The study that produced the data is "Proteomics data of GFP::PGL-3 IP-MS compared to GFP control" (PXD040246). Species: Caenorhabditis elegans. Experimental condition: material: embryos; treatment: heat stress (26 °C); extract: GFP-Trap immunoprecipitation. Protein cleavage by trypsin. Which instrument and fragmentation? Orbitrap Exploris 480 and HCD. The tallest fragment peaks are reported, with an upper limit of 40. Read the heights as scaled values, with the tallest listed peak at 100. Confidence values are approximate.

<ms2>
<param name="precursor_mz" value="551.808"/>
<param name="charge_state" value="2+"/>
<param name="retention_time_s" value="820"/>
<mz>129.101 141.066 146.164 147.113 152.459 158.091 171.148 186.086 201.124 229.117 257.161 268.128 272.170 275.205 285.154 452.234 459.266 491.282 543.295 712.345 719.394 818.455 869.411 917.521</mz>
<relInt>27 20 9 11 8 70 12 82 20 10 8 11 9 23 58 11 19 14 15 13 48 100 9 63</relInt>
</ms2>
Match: NAVVEVTDKK
Chance of being right: 99%
Mods: none; Formula: C47H83N13O17; Calculated mass: 1101.6030 Da; Intensity explained: 87%; Cleavages seen: 6 of 9; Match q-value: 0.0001
Fragment assignments: y1-H2O 129.10, y1 147.11, a2 158.09, b2 186.09, int(VT) 201.12, int(VE) 229.12, a3 257.16, b3-NH3 268.13, y2 275.21, b3 285.15, y8²⁺ 459.27, y4 491.28, precursor-NH3²⁺ 543.30, y6 719.39, y7 818.46, y8 917.52